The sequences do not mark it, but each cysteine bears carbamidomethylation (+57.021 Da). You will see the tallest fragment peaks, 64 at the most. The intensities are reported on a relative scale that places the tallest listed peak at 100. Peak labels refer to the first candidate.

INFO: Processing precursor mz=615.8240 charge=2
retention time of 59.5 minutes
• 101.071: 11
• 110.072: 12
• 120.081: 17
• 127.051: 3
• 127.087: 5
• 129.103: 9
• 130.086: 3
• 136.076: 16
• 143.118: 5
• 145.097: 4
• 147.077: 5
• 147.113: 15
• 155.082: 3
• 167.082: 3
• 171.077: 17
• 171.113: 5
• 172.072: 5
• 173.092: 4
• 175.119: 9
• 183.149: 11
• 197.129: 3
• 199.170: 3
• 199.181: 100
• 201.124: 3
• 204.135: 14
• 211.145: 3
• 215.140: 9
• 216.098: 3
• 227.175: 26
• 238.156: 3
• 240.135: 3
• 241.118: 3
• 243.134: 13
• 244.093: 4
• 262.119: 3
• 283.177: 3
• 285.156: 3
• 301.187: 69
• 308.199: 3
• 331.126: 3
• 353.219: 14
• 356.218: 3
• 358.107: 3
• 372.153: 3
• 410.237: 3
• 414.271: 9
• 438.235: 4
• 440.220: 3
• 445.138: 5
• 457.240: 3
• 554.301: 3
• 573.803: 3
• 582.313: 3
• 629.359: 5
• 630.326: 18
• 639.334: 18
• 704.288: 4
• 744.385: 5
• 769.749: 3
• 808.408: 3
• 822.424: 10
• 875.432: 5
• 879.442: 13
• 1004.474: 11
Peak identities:
| m/z | ion |
|---|---|
| 147.113 | y1 +K |
| 204.135 | y2 +G |
| 301.187 | y3 +P |
| 414.271 | y4 +L |
| 629.359 | y6 +SQ |
| 744.385 | y7 +D |
| 875.432 | y8 +M |
| 1004.474 | y9 +E |
| 227.175 | b2 +LI |
| 356.218 | b3 +E |
| 129.103 | y1-18 |
| 130.086 | y1-17 |
| 283.177 | y3-18 |
| 199.181 | a2 |
| 127.087 | internal-PG-28 |
| 155.082 | internal-PG |
| 183.149 | internal-LP-28 |
| 211.145 | internal-LP |
| 215.140 | internal-IE-28 |
| 216.098 | internal-SQ |
| 243.134 | internal-IE |
| 331.126 | internal-DSQ |
| 101.071 | Q immonium |
First choice: LIEMDSQLPGK (almost certain)
Mods: none | Molecular formula: C53H91N13O18S | Share of listed intensity explained: 58% | Cleavages seen: 8 of 10 | Taxon: Homo sapiens | Precursor neutral mass: 1229.633 Da | Termini: one end was not made by the enzyme | Order taken from the database: S6-Q7

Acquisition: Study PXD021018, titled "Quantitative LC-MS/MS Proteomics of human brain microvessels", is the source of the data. The sample comes from Homo sapiens. Sample details: material: brain microvessels; extract: tryptic peptides (FASP). Proteins were subjected to digestion with trypsin. Instrument: Q Exactive HF (fragmentation by HCD).